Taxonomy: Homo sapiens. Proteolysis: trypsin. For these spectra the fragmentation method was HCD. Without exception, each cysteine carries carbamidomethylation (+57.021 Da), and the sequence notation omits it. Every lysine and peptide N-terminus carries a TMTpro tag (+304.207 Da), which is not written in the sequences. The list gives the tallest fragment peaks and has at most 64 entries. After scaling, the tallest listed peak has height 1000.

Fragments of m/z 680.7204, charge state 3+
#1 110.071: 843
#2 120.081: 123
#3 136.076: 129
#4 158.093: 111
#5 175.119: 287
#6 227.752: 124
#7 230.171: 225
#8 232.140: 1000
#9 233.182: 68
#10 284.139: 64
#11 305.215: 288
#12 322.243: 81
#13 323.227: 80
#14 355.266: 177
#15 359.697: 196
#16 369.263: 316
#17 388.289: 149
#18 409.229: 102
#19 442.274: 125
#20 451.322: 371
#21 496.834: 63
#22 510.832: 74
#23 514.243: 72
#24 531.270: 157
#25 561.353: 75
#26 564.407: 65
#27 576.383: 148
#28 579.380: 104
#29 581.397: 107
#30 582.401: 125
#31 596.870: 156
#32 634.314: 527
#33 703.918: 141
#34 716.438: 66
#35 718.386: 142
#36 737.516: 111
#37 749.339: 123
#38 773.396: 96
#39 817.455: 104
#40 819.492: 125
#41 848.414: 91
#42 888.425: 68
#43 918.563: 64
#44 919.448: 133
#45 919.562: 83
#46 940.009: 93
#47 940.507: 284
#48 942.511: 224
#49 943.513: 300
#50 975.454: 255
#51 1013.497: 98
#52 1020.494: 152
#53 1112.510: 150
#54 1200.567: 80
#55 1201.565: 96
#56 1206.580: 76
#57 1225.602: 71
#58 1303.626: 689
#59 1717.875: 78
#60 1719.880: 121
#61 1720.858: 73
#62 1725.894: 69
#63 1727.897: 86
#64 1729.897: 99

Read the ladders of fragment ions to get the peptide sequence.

The precursor appears at m/z 680.7204 with charge 3+; its neutral mass is 2039.139 Da.

The y series is read from the C-terminus and starts from water plus a proton (19.018):
y1 175.119: +156.101 = R
y2 232.140: +57.021 = G
y(n) 634.314: +402.174 = a stretch of undetermined residues
y(n) 749.339: +115.025 = D
y(n) 848.414: +99.075 = V
y(n) 919.448: +71.034 = A
y(n) 1020.494: +101.046 = T
y(n) 1206.580: +186.086 = W
y(n) 1303.626: +97.046 = P
Intact peptide (MH+) less the final y ion: 736.52 = K(+304.21) with the terminal +304.21

Together the steps give KPWTAVD{402.174}GR, with each open stretch written as its mass.

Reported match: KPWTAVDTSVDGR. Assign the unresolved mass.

- TSVD: calculated 402.175, observed 402.174
The peptide's calculated mass is 2039.130 Da.

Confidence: very high
Ions assigned: y2 232.14, y12 1303.63, y6 634.31, b1^2 369.26, tag ion 305.22, y1 175.12, b5^2 596.87, y10 1020.49, b7^2 703.92, y9 919.45, y7 749.34, b1 737.52, y1-NH3 158.09, y8 848.41, y11 1206.58, b4^2 561.35, b3^2 510.83